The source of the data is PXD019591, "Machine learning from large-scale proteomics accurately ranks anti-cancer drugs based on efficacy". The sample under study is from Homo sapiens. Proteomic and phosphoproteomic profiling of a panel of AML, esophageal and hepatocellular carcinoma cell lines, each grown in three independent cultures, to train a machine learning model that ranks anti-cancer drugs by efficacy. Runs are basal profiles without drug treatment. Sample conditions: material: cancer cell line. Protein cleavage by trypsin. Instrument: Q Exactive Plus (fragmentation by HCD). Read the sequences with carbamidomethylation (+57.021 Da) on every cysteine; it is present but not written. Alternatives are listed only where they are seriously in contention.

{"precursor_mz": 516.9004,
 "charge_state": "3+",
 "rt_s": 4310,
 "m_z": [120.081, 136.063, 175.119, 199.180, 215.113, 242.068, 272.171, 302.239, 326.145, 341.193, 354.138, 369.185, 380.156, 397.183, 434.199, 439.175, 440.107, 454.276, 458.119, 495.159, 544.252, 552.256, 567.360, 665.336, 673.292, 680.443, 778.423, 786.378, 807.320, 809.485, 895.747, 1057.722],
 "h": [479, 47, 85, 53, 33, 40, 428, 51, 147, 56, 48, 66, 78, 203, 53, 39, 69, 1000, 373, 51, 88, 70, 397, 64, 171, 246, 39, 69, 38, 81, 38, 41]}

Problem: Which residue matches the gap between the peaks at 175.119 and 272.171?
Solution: The spacing of 97.052 matches proline (P), whose residue mass is 97.053.

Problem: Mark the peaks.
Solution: 175.119 -> y1, 272.171 -> y2, 439.175 -> y3, 552.256 -> y4, 665.336 -> y5, 778.423 -> y6, 495.159 -> b5, 341.193 -> y3-H3PO4, 454.276 -> y4-H3PO4, 567.360 -> y5-H3PO4, 680.443 -> y6-H3PO4, 809.485 -> y7-H3PO4, 326.145 -> b4-H3PO4, 397.183 -> b5-H3PO4, 544.252 -> b6-H3PO4, 673.292 -> b7-H3PO4, 786.378 -> b8-H3PO4, 120.081 -> Imm-F

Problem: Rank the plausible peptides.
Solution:
- AS(ph)GQAFELILS(ph)PR (0.99)

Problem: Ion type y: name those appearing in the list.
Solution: y1, y2, y3, y4, y5 and y6.

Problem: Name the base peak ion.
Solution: Ion y4-H3PO4 is the peak at m/z 454.276: the last 4 residues (LSPR), charge 1+ after loss of phosphoric acid.

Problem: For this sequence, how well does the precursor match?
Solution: We calculate m/z 516.9002, so the error is +0.5 ppm.

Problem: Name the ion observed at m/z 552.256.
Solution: mz=552.256; ion=y4; description=the last 4 residues (LSPR), charge 1+